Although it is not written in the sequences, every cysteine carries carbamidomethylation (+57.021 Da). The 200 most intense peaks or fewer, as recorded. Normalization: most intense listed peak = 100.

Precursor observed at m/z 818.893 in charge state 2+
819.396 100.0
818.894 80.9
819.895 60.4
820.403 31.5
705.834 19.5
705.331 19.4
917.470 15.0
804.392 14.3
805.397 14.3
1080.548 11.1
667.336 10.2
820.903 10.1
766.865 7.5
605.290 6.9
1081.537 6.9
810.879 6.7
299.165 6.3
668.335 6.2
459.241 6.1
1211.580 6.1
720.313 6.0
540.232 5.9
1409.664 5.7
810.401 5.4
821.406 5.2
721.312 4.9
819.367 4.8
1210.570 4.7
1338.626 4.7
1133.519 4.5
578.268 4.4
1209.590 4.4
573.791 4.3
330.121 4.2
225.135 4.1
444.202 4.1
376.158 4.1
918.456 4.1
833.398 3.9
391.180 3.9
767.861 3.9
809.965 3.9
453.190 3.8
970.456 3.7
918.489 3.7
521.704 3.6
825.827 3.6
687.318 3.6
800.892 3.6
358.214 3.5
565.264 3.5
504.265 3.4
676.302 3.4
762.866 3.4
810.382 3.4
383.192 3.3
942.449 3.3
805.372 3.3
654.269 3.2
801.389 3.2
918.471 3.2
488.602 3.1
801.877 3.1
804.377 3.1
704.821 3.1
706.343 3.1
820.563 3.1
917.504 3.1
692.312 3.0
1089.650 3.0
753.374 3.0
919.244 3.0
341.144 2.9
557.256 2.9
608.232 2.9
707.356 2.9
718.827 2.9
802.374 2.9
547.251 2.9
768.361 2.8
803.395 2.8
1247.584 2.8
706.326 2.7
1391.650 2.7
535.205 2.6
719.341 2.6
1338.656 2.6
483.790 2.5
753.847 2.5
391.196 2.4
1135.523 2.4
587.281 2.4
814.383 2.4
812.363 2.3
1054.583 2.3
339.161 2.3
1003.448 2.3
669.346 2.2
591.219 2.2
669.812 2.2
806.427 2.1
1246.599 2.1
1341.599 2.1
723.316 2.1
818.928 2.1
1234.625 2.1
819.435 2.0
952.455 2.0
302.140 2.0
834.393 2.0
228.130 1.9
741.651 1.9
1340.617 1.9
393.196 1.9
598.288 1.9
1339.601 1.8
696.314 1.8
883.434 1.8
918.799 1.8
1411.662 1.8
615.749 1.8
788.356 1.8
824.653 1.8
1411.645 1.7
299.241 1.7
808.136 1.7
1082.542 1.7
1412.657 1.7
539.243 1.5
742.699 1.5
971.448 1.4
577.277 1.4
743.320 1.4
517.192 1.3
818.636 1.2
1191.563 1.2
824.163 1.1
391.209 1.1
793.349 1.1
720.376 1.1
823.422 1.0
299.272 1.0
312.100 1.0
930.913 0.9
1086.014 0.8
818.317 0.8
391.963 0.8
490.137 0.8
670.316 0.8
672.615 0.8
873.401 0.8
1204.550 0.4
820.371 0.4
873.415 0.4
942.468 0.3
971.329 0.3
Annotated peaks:
391.196	y3
504.265	y4
667.336	y5
804.392	y6
917.470	y7
459.241	y7^2
1080.548	y8
1209.590	y9
605.290	y9^2
1338.626	y10
669.812	y10^2
1409.664	y11
705.331	y11^2
228.130	b2
299.165	b3
557.256	b5
720.313	b6
833.398	b7
970.456	b8
1133.519	b9
1246.599	b10
1191.563	y9-H2O
1391.650	y11-H2O
753.374	y12-NH3^2
539.243	b5-H2O
540.232	b5-NH3
952.455	b8-H2O
723.316	b12-NH3^2
810.382	p-NH3^2
818.894	p^2
668.335	y5 isotope
670.316	y10^2 isotope
705.834	y11^2 isotope
721.312	b6 isotope
805.397	y6 isotope
819.396	p^2 isotope
819.895	p^2 2nd isotope
820.403	p^2 3rd isotope
918.471	y7 isotope
Candidates:
1. NLAEEYLHYLSER, probability 99%
PTMs: none
Elemental formula: C73H109N19O24
Calculated monoisotopic mass: 1635.7893 Da
Share of listed intensity explained: 61%
Bonds covered: 9 of 12
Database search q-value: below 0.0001
Observed mass: 1635.771 Da

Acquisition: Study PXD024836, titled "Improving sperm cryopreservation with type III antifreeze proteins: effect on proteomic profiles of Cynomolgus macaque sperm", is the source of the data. Recorded for this sample: organism: Macaca fascicularis; material: sperm. Enzyme used for proteolysis: trypsin. Data acquired on timsTOF Pro.